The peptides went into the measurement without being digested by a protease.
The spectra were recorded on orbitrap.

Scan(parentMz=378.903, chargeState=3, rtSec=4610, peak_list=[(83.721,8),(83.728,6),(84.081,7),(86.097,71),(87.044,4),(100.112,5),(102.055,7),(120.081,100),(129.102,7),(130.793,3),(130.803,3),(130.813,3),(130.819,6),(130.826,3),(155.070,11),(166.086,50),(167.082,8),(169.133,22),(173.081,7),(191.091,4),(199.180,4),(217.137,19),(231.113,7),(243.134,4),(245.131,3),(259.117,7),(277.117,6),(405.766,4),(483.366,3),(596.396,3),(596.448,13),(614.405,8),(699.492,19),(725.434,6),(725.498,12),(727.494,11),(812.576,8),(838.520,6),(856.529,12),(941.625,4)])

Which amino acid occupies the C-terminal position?
Phenylalanine, written F.

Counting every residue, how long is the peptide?
Its length is 9 residues.

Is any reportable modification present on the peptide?
None to report.

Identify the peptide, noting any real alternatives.
- LMKKIILEF, 99%

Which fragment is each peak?
84.081 [K-NH3 immonium] | 86.097 [L/I immonium] | 102.055 [E immonium] | 120.081 [F immonium] | 166.086 [y(1)] | 217.137 [a(2)] | 243.134 [internal LE] | 245.131 [b(2)] | 277.117 [y(2)-H2O] | 483.366 [internal KKII] | 596.396 [b(5)-H2O] | 614.405 [b(5)] | 699.492 [a(6)] | 727.494 [b(6)]

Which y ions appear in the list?
y1.